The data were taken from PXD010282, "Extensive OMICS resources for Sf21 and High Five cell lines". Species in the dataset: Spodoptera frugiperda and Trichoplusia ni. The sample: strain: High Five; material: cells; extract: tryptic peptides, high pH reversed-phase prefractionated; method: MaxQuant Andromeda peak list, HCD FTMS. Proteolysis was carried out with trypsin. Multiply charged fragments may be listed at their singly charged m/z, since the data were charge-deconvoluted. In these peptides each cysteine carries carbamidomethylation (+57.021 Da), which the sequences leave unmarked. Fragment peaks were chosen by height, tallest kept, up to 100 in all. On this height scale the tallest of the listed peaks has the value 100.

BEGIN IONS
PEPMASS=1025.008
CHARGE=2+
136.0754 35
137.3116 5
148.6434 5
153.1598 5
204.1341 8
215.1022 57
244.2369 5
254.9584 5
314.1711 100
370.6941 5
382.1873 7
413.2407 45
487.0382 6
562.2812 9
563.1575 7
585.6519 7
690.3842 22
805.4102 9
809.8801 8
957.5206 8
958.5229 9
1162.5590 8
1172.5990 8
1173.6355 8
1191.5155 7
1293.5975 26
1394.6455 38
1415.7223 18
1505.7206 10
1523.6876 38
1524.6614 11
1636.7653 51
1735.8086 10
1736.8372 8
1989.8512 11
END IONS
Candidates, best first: {"DVVVLETMEDIDKDKDGK": "high, 99%"}
Modifications: none
Monoisotopic mass: 2047.9984 Da
Bonds covered: 11 of 17
Source protein: Reticulocalbin-3 (LOC113508566, A0A7E5X2Q6)
Location: 195-212
Protein's organism: Trichoplusia ni
Precursor neutral mass: 2048.001 Da
Order taken from the database: D1-V2, E9-I11, D14-D16, G17-K18
Fragment annotation: 314.1711 -> b(3), 215.1022 -> b(2), 1636.7653 -> y(14), 413.2407 -> b(4), 1394.6455 -> y(12), 1523.6876 -> y(13), 1293.5975 -> y(11), 690.3842 -> y(6), 562.2812 -> y(5), 805.4102 -> y(7), 204.1341 -> y(2), 809.8801 -> y(14)-H2O++, 1162.5590 -> y(10)